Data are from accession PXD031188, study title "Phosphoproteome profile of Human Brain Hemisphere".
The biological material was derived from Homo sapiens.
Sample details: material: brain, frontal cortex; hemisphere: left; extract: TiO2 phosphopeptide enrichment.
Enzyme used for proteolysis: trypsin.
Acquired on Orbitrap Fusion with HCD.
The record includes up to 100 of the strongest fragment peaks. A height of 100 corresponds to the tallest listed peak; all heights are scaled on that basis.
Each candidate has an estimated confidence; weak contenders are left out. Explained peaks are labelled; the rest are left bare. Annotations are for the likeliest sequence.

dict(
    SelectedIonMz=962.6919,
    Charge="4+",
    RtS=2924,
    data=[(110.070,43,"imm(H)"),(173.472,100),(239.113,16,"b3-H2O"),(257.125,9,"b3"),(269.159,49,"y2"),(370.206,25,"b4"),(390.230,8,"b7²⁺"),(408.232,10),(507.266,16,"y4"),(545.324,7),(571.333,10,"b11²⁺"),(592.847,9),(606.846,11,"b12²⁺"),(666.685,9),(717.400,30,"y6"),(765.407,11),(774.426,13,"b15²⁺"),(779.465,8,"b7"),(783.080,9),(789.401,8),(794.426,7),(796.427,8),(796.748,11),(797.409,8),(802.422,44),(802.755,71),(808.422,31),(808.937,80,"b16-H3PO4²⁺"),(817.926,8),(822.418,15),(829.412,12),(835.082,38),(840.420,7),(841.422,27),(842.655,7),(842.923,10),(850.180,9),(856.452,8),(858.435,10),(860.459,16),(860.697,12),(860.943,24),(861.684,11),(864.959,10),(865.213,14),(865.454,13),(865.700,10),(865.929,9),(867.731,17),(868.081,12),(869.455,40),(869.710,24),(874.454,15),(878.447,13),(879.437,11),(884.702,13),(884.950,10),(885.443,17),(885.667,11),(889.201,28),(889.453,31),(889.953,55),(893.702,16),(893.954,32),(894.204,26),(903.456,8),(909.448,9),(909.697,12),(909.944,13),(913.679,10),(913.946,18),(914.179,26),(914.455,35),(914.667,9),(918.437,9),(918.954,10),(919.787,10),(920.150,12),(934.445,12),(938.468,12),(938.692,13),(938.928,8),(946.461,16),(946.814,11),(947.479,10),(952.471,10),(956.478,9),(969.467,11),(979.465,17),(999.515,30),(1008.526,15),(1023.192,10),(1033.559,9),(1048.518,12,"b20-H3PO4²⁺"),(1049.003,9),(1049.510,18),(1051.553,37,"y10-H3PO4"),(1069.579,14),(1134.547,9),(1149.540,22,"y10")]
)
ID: AQGIRPRPPPAAPTHS[+79.9663]PSQS[+79.9663]PART[+79.9663]PPAS[+79.9663]PLHTHI, weak, 55% / AQGIRPRPPPAAPTHS[+79.9663]PS[+79.9663]QS[+79.9663]PARTPPAS[+79.9663]PLHTHI, very weak, 15% / AQGIRPRPPPAAPTHS[+79.9663]PS[+79.9663]QSPART[+79.9663]PPAS[+79.9663]PLHTHI, very weak, 10% / something unlisted, very weak, 20%
Too few site-determining ions to place the modification firmly.
Protein: Copine-5 (CPNE5, Q9HCH3)